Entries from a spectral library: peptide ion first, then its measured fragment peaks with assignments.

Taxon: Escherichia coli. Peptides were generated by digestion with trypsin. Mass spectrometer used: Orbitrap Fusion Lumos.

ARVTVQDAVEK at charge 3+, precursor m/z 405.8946
129.102	303	y1-18
130.086	158	y1-17
136.076	397	?
147.113	317	y1
178.289	92	?
187.071	132	internal-DA
200.637	139	?
204.134	96	?
211.119	167	b2-17
213.160	333	?
214.634	108	b4^2+
228.145	183	b2
240.134	98	?
241.166	164	?
244.093	89	internal-QD
244.166	179	?
249.160	113	?
250.171	280	?
258.145	443	y2-18
276.156	360	y2
286.140	140	internal-DAV
315.130	97	internal-QDA
327.214	103	b3
369.177	139	?
375.224	200	y3
384.236	193	?
400.267	205	a4
410.251	371	b4-18
428.262	999	b4
446.261	252	y4
455.309	109	?
483.304	170	?
499.335	370	a5
518.239	135	?
527.330	474	b5
544.357	146	?
561.288	383	y5
600.347	114	?
672.320	343	y6-17
689.346	145	y6
Estimated confidence: almost certain

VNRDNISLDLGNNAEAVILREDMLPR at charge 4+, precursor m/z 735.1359
169.097	87	?
173.128	73	internal-IS-28
201.123	149	internal-IS
229.118	69	internal-LD
255.145	95	y2-17
316.150	135	internal-SLD
342.693	98	?
400.207	68	b7^2+
514.262	106	b9^2+
516.296	272	y4
571.822	69	y9^2+
599.289	191	b5
621.355	93	y10^2+
656.874	276	y11^2+
672.371	67	?
684.378	130	a6
712.375	278	b6
721.395	334	y12^2+
756.914	327	y13^2+
771.440	105	?
781.395	166	b7-18
799.406	253	b7
813.936	248	y14^2+
870.956	284	y15^2+
884.494	67	a8
890.955	276	y16-17^2+
899.467	999	y16^2+
912.490	116	b8
947.497	74	y17-17^2+
956.010	263	y17^2+
1005.010	93	y18-17^2+
1005.511	128	y18-17^2+ isotope
1013.524	286	y18^2+
1027.515	664	b9
1070.066	80	y19^2+
1131.549	67	?
1140.600	68	b10
1197.623	74	b11
1202.586	109	?
1282.638	84	?
Estimated confidence: almost certain

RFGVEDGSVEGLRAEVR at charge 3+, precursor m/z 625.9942
175.119	256	y1
178.284	118	?
178.289	114	?
235.074	98	?
249.160	80	?
260.197	220	?
262.086	84	?
274.187	858	y2
290.117	92	?
340.186	82	?
400.741	348	y7^2+
474.267	85	y4
486.293	496	?
573.324	366	?
586.823	541	y11^2+
589.310	81	b5
619.990	82	p-18^3+
620.319	551	p-17^3+
686.408	362	?
701.857	86	b13^2+
704.336	289	b6
761.357	87	b7
783.446	189	y7-17
786.903	100	y15^2+
787.901	279	?
793.885	91	?
801.896	999	b15^2+
817.449	133	?
848.389	205	b8
851.431	138	b16^2+
860.437	295	y16^2+
874.470	313	?
890.466	116	?
908.963	80	?
912.490	165	y8-17
947.456	84	b9
961.502	474	?
977.498	129	?
1076.500	131	b10
1108.535	94	?
Estimated confidence: almost certain